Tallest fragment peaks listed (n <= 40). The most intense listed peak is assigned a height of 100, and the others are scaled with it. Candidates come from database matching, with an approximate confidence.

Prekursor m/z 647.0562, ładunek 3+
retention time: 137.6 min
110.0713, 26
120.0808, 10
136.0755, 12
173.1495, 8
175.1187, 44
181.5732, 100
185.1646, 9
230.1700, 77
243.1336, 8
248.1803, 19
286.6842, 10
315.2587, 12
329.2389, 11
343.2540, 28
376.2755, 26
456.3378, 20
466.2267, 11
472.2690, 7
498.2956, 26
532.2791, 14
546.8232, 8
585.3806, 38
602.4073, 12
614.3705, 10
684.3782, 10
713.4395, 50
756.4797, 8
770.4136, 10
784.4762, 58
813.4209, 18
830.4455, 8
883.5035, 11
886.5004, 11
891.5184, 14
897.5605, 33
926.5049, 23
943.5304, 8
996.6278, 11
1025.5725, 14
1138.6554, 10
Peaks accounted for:
ion	m/z
y1	175.12
y4^2+	286.68
y6	830.45
y7	943.53
y7^2+	472.27
b1	343.25
b2	456.34
b3	585.38
b4	713.44
b5	784.48
b6	897.56
b7	996.63
y5-17	684.38
y6-17	813.42
y7-17	926.50
y8-17	1025.57
y9-17	1138.66
a1	315.26
a5	756.48
internal LE	243.13
intact tag	230.17
Candidate sequences: {"(+229.16)-LLEQALVIEEQLRR": "confident"}
Chemical formula: C83[13C]4H152N23[15N]O25
Calculated monoisotopic mass: 1938.1465 Da
Neutral mass: 1938.147 Da
Order not shown by the fragments: Q11-R13

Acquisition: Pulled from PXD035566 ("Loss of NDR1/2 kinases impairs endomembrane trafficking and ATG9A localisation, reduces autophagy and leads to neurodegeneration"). In terms of species, the sample is from Mus musculus. Conditions of this sample: strain: C57BL/6J background; material: hippocampus; time: postnatal day 20; extract: total proteome (phospho-enrichment flow-through), high-pH reversed-phase fraction; tmt mix: 5 control and 5 Ndr1/2 double knockout hippocampi; fraction: high-pH fraction 4. Peptides were generated by digestion with trypsin. Data were collected with HCD fragmentation on Orbitrap Eclipse.